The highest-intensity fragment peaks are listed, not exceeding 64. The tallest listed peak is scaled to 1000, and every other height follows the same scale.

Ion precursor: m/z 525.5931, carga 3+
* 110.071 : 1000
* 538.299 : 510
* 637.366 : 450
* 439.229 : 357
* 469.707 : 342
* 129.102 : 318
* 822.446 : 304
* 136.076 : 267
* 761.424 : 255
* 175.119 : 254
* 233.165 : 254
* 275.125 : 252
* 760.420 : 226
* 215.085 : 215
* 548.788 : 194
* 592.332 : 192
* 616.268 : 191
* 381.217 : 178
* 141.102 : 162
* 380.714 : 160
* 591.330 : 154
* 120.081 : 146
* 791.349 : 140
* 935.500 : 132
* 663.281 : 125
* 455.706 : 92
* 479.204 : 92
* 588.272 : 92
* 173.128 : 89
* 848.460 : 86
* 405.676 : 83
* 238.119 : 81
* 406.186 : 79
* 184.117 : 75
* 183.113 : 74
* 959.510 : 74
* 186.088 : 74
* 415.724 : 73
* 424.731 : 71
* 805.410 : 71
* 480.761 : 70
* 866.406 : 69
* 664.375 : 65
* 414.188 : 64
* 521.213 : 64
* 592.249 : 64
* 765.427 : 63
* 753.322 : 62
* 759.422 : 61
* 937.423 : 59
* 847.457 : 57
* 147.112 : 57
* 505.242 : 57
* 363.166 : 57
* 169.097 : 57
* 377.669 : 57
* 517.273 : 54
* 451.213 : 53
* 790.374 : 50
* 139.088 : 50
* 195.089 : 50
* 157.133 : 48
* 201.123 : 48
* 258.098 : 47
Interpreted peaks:
110.071	Imm-H
538.299	y4
637.366	y5
439.229	y3
469.707	b8^2
822.446	y7
136.076	Imm-Y
175.119	y1
275.125	int. HH
215.085	a2
548.788	y9^2
616.268	b5
479.204	b4
588.272	a5
405.676	b7^2
959.510	y8
186.088	int. GQ
805.410	y7-17
765.427	y6
753.322	b6
451.213	a4
195.089	int. HG
Possible sequences:
  C[Pyro-carbamidomethyl]VVHHHGQVVYTR, probability 0.70

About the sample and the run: Sampled organism(s): Caenorhabditis elegans. Experimental condition: material: whole animals, neuronal proteins labelled by TurboID; genotype: pkc-1(nj3) loss of function; pan-neuronal TurboID; time: young adult; extract: streptavidin-enriched proteins, total peptides. Proteolysis was carried out with trypsin. Fragmentation was carried out by HCD, with Q Exactive HF as the instrument.